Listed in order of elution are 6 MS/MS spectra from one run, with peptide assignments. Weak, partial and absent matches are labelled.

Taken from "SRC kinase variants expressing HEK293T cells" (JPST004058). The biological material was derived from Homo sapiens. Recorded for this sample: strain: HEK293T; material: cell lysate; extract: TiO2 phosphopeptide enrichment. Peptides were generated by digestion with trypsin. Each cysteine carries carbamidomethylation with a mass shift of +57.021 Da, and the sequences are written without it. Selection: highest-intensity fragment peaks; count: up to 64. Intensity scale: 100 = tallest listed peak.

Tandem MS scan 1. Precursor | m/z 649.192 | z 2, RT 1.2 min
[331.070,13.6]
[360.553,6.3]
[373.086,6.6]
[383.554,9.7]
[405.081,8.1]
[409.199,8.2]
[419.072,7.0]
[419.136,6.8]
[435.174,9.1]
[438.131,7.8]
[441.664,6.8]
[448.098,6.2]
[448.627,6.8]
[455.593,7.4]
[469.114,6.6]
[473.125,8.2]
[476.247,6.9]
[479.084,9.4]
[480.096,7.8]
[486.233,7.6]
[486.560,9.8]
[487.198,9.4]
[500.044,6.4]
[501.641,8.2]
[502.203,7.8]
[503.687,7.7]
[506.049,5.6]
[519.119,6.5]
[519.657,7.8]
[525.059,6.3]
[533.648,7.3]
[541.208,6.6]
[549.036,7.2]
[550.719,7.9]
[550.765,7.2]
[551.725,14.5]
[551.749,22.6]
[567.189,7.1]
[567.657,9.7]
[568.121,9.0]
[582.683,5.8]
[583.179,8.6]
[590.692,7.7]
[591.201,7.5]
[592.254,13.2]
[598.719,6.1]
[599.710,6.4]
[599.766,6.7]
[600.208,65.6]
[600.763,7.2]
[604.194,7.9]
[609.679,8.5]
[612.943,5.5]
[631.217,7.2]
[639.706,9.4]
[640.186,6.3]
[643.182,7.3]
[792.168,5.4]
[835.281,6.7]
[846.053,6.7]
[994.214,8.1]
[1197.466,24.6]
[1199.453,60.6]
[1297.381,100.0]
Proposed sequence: SY[Phospho]S[Phospho]EHDDER [more likely than not, 80%]; or S[Phospho]YS[Phospho]EHDDER [less likely, 5%]
Fragment ions, taking the likeliest candidate:
[331.070,13.6] = b2
[360.553,6.3] = unknown
[373.086,6.6] = unknown
[383.554,9.7] = unknown
[405.081,8.1] = unknown
[409.199,8.2] = unknown
[419.072,7.0] = unknown
[419.136,6.8] = unknown
[435.174,9.1] = y7-H3PO4 2+
[438.131,7.8] = unknown
[441.664,6.8] = unknown
[448.098,6.2] = unknown
[448.627,6.8] = b7-H3PO4 2+
[455.593,7.4] = unknown
[469.114,6.6] = unknown
[473.125,8.2] = unknown
[476.247,6.9] = unknown
[479.084,9.4] = unknown
[480.096,7.8] = unknown
[486.233,7.6] = unknown
[486.560,9.8] = unknown
[487.198,9.4] = unknown
[500.044,6.4] = unknown
[501.641,8.2] = unknown
[502.203,7.8] = unknown
[503.687,7.7] = unknown
[506.049,5.6] = unknown
[519.119,6.5] = unknown
[519.657,7.8] = unknown
[525.059,6.3] = unknown
[533.648,7.3] = unknown
[541.208,6.6] = unknown
[549.036,7.2] = unknown
[550.719,7.9] = unknown
[550.765,7.2] = unknown
[551.725,14.5] = unknown
[551.749,22.6] = unknown
[567.189,7.1] = unknown
[567.657,9.7] = unknown
[568.121,9.0] = unknown
[582.683,5.8] = unknown
[583.179,8.6] = unknown
[590.692,7.7] = unknown
[591.201,7.5] = unknown
[592.254,13.2] = unknown
[598.719,6.1] = unknown
[599.710,6.4] = unknown
[599.766,6.7] = unknown
[600.208,65.6] = p-H3PO4 2+
[600.763,7.2] = unknown
[604.194,7.9] = unknown
[609.679,8.5] = unknown
[612.943,5.5] = unknown
[631.217,7.2] = unknown
[639.706,9.4] = unknown
[640.186,6.3] = p-H2O 2+
[643.182,7.3] = unknown
[792.168,5.4] = unknown
[835.281,6.7] = unknown
[846.053,6.7] = unknown
[994.214,8.1] = b7
[1197.466,24.6] = unknown
[1199.453,60.6] = unknown
[1297.381,100.0] = p

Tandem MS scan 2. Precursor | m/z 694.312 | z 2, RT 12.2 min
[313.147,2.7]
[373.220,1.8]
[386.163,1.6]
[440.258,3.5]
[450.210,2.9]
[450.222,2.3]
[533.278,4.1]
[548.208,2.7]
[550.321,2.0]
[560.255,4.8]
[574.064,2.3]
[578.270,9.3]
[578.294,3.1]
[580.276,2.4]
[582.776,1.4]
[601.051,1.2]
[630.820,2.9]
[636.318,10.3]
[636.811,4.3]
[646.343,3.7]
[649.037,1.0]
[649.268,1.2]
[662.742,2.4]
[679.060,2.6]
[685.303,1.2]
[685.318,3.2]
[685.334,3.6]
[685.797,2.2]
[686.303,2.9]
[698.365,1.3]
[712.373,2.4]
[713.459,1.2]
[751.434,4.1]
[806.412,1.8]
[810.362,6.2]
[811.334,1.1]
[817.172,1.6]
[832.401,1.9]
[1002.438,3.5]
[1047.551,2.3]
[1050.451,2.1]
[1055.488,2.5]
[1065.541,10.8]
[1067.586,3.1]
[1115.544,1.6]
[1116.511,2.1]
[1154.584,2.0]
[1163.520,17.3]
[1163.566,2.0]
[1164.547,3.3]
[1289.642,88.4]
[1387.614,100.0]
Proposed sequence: HSPQQPSNGS[Phospho]LR [about even, 50%]; or HSPQQPS[Phospho]NGSLR [about even, 40%]
Fragment ions, taking the likeliest candidate:
[313.147,2.7] = unknown
[373.220,1.8] = unknown
[386.163,1.6] = unknown
[440.258,3.5] = unknown
[450.210,2.9] = b4
[450.222,2.3] = unknown
[533.278,4.1] = y10-H3PO4 2+
[548.208,2.7] = unknown
[550.321,2.0] = unknown
[560.255,4.8] = b5-H2O
[574.064,2.3] = unknown
[578.270,9.3] = b5
[578.294,3.1] = unknown
[580.276,2.4] = unknown
[582.776,1.4] = unknown
[601.051,1.2] = unknown
[630.820,2.9] = unknown
[636.318,10.3] = unknown
[636.811,4.3] = unknown
[646.343,3.7] = unknown
[649.037,1.0] = unknown
[649.268,1.2] = unknown
[662.742,2.4] = unknown
[679.060,2.6] = unknown
[685.303,1.2] = p-H2O 2+
[685.318,3.2] = unknown
[685.334,3.6] = unknown
[685.797,2.2] = p-NH3 2+
[686.303,2.9] = p-NH3 2+ M+1
[698.365,1.3] = unknown
[712.373,2.4] = y7-H3PO4
[713.459,1.2] = unknown
[751.434,4.1] = unknown
[806.412,1.8] = unknown
[810.362,6.2] = y7
[811.334,1.1] = unknown
[817.172,1.6] = unknown
[832.401,1.9] = unknown
[1002.438,3.5] = b10-H3PO4
[1047.551,2.3] = unknown
[1050.451,2.1] = unknown
[1055.488,2.5] = unknown
[1065.541,10.8] = y10-H3PO4
[1067.586,3.1] = unknown
[1115.544,1.6] = b11-H3PO4
[1116.511,2.1] = unknown
[1154.584,2.0] = unknown
[1163.520,17.3] = y10
[1163.566,2.0] = unknown
[1164.547,3.3] = unknown
[1289.642,88.4] = unknown
[1387.614,100.0] = p

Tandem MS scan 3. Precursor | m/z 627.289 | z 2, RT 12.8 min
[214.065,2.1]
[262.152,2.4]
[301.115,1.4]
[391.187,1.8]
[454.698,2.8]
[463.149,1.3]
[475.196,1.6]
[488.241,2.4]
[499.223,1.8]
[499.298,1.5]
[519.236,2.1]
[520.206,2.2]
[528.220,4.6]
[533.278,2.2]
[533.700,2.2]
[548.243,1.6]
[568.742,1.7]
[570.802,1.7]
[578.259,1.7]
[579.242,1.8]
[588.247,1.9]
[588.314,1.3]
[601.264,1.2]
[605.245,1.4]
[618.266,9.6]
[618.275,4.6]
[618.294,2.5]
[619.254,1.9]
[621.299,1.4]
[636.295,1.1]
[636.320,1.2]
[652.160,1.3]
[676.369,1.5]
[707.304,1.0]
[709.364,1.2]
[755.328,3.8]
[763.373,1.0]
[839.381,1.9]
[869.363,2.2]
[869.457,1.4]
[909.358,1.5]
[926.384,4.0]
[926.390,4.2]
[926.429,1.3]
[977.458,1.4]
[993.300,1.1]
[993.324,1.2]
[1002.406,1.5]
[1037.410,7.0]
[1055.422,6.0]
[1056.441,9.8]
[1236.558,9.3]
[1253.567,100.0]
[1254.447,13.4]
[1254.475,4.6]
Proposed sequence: VVEGNHTVY[Phospho]R [almost certain, 98%]
Fragment ions:
[214.065,2.1] = unknown
[262.152,2.4] = unknown
[301.115,1.4] = int(EGN)
[391.187,1.8] = unknown
[454.698,2.8] = y7-H2O 2+
[463.149,1.3] = unknown
[475.196,1.6] = unknown
[488.241,2.4] = unknown
[499.223,1.8] = unknown
[499.298,1.5] = unknown
[519.236,2.1] = unknown
[520.206,2.2] = unknown
[528.220,4.6] = y8 2+
[533.278,2.2] = unknown
[533.700,2.2] = unknown
[548.243,1.6] = unknown
[568.742,1.7] = y9-H2O 2+
[570.802,1.7] = unknown
[578.259,1.7] = unknown
[579.242,1.8] = unknown
[588.247,1.9] = unknown
[588.314,1.3] = unknown
[601.264,1.2] = unknown
[605.245,1.4] = unknown
[618.266,9.6] = y4
[618.275,4.6] = p-H2O 2+
[618.294,2.5] = b6-H2O
[619.254,1.9] = unknown
[621.299,1.4] = unknown
[636.295,1.1] = unknown
[636.320,1.2] = b6
[652.160,1.3] = unknown
[676.369,1.5] = unknown
[707.304,1.0] = unknown
[709.364,1.2] = unknown
[755.328,3.8] = y5
[763.373,1.0] = unknown
[839.381,1.9] = unknown
[869.363,2.2] = y6
[869.457,1.4] = unknown
[909.358,1.5] = y7-NH3
[926.384,4.0] = unknown
[926.390,4.2] = y7
[926.429,1.3] = unknown
[977.458,1.4] = unknown
[993.300,1.1] = unknown
[993.324,1.2] = unknown
[1002.406,1.5] = unknown
[1037.410,7.0] = y8-H2O
[1055.422,6.0] = y8
[1056.441,9.8] = unknown
[1236.558,9.3] = unknown
[1253.567,100.0] = p
[1254.447,13.4] = unknown
[1254.475,4.6] = unknown

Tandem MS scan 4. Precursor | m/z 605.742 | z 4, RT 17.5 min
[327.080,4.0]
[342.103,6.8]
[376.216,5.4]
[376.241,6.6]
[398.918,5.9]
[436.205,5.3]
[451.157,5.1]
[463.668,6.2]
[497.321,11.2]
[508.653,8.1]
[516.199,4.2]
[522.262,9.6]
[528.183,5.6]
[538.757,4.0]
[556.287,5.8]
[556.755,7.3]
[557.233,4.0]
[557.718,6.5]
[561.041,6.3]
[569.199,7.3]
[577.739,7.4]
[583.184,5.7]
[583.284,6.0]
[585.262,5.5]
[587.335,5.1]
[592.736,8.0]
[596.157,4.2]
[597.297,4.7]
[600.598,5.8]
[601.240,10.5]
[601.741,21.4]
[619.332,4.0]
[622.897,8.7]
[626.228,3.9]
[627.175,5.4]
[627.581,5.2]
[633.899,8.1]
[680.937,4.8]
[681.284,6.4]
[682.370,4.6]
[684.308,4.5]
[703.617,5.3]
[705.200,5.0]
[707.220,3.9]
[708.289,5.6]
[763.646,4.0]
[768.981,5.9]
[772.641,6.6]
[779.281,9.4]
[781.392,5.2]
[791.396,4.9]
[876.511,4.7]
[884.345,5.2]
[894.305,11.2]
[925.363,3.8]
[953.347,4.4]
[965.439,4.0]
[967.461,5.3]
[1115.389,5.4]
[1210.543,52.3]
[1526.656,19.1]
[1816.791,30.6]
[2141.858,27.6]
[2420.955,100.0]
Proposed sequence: DY[Phospho]TYRDYGHSSSRDDYPSR [about even, 45%]; or DYTY[Phospho]RDYGHSSSRDDYPSR [about even, 40%]
Fragment ions, taking the likeliest candidate:
[327.080,4.0] = unknown
[342.103,6.8] = unknown
[376.216,5.4] = unknown
[376.241,6.6] = unknown
[398.918,5.9] = unknown
[436.205,5.3] = y11 3+
[451.157,5.1] = unknown
[463.668,6.2] = unknown
[497.321,11.2] = unknown
[508.653,8.1] = unknown
[516.199,4.2] = unknown
[522.262,9.6] = y4
[528.183,5.6] = unknown
[538.757,4.0] = unknown
[556.287,5.8] = unknown
[556.755,7.3] = unknown
[557.233,4.0] = unknown
[557.718,6.5] = unknown
[561.041,6.3] = unknown
[569.199,7.3] = unknown
[577.739,7.4] = unknown
[583.184,5.7] = unknown
[583.284,6.0] = unknown
[585.262,5.5] = y10 2+
[587.335,5.1] = unknown
[592.736,8.0] = unknown
[596.157,4.2] = unknown
[597.297,4.7] = unknown
[600.598,5.8] = unknown
[601.240,10.5] = p-H2O 4+
[601.741,21.4] = unknown
[619.332,4.0] = unknown
[622.897,8.7] = unknown
[626.228,3.9] = b9 2+
[627.175,5.4] = unknown
[627.581,5.2] = unknown
[633.899,8.1] = unknown
[680.937,4.8] = unknown
[681.284,6.4] = unknown
[682.370,4.6] = unknown
[684.308,4.5] = unknown
[703.617,5.3] = unknown
[705.200,5.0] = unknown
[707.220,3.9] = unknown
[708.289,5.6] = unknown
[763.646,4.0] = unknown
[768.981,5.9] = y18 3+
[772.641,6.6] = unknown
[779.281,9.4] = b5
[781.392,5.2] = unknown
[791.396,4.9] = unknown
[876.511,4.7] = unknown
[884.345,5.2] = unknown
[894.305,11.2] = b6
[925.363,3.8] = unknown
[953.347,4.4] = unknown
[965.439,4.0] = unknown
[967.461,5.3] = unknown
[1115.389,5.4] = unknown
[1210.543,52.3] = unknown
[1526.656,19.1] = y13
[1816.791,30.6] = unknown
[2141.858,27.6] = unknown
[2420.955,100.0] = unknown

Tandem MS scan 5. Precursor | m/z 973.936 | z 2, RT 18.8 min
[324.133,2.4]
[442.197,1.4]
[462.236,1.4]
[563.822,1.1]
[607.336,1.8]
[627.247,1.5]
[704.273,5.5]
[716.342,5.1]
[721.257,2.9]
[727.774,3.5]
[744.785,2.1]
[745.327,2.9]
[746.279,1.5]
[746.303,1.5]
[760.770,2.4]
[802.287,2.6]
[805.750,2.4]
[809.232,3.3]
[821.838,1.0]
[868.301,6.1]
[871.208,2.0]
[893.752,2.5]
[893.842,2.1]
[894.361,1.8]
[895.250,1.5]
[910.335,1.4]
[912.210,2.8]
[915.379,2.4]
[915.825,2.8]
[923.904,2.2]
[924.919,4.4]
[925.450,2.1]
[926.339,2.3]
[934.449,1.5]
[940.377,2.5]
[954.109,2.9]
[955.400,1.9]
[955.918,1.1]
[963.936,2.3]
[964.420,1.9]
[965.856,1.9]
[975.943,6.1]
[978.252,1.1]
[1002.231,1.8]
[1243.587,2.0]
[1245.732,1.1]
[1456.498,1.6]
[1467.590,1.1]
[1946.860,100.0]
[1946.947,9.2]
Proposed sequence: RAS[Phospho]PPDPSPSPSAASASER [about even, 60%]
Fragment ions:
[324.133,2.4] = unknown
[442.197,1.4] = unknown
[462.236,1.4] = y4
[563.822,1.1] = unknown
[607.336,1.8] = unknown
[627.247,1.5] = unknown
[704.273,5.5] = b6
[716.342,5.1] = unknown
[721.257,2.9] = unknown
[727.774,3.5] = unknown
[744.785,2.1] = unknown
[745.327,2.9] = unknown
[746.279,1.5] = unknown
[746.303,1.5] = unknown
[760.770,2.4] = unknown
[802.287,2.6] = unknown
[805.750,2.4] = unknown
[809.232,3.3] = unknown
[821.838,1.0] = unknown
[868.301,6.1] = unknown
[871.208,2.0] = unknown
[893.752,2.5] = unknown
[893.842,2.1] = unknown
[894.361,1.8] = unknown
[895.250,1.5] = unknown
[910.335,1.4] = unknown
[912.210,2.8] = unknown
[915.379,2.4] = unknown
[915.825,2.8] = unknown
[923.904,2.2] = unknown
[924.919,4.4] = unknown
[925.450,2.1] = unknown
[926.339,2.3] = unknown
[934.449,1.5] = unknown
[940.377,2.5] = unknown
[954.109,2.9] = unknown
[955.400,1.9] = unknown
[955.918,1.1] = unknown
[963.936,2.3] = unknown
[964.420,1.9] = unknown
[965.856,1.9] = unknown
[975.943,6.1] = unknown
[978.252,1.1] = unknown
[1002.231,1.8] = unknown
[1243.587,2.0] = y13
[1245.732,1.1] = unknown
[1456.498,1.6] = unknown
[1467.590,1.1] = unknown
[1946.860,100.0] = p
[1946.947,9.2] = unknown

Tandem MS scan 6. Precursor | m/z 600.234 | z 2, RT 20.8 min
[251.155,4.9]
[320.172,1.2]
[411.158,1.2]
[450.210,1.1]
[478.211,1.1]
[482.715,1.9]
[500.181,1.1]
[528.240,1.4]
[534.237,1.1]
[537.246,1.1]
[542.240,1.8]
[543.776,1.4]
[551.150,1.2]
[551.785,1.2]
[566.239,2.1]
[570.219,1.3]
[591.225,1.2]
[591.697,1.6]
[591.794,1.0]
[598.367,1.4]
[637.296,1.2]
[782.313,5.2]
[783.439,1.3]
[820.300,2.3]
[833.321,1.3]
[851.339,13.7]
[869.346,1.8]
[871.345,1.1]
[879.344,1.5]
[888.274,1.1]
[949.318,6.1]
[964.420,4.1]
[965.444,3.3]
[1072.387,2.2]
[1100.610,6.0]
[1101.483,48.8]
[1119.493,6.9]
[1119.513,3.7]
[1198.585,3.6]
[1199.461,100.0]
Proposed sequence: HLS[Phospho]SEEMMR [almost certain, 98%]
Fragment ions:
[251.155,4.9] = b2
[320.172,1.2] = b3-H3PO4
[411.158,1.2] = unknown
[450.210,1.1] = unknown
[478.211,1.1] = unknown
[482.715,1.9] = y8-H3PO4 2+
[500.181,1.1] = unknown
[528.240,1.4] = unknown
[534.237,1.1] = unknown
[537.246,1.1] = unknown
[542.240,1.8] = unknown
[543.776,1.4] = unknown
[551.150,1.2] = unknown
[551.785,1.2] = unknown
[566.239,2.1] = y4
[570.219,1.3] = unknown
[591.225,1.2] = p-H2O 2+
[591.697,1.6] = unknown
[591.794,1.0] = unknown
[598.367,1.4] = unknown
[637.296,1.2] = unknown
[782.313,5.2] = y6
[783.439,1.3] = unknown
[820.300,2.3] = unknown
[833.321,1.3] = unknown
[851.339,13.7] = y7-H3PO4
[869.346,1.8] = unknown
[871.345,1.1] = unknown
[879.344,1.5] = unknown
[888.274,1.1] = unknown
[949.318,6.1] = y7
[964.420,4.1] = y8-H3PO4
[965.444,3.3] = unknown
[1072.387,2.2] = unknown
[1100.610,6.0] = unknown
[1101.483,48.8] = unknown
[1119.493,6.9] = unknown
[1119.513,3.7] = unknown
[1198.585,3.6] = unknown
[1199.461,100.0] = p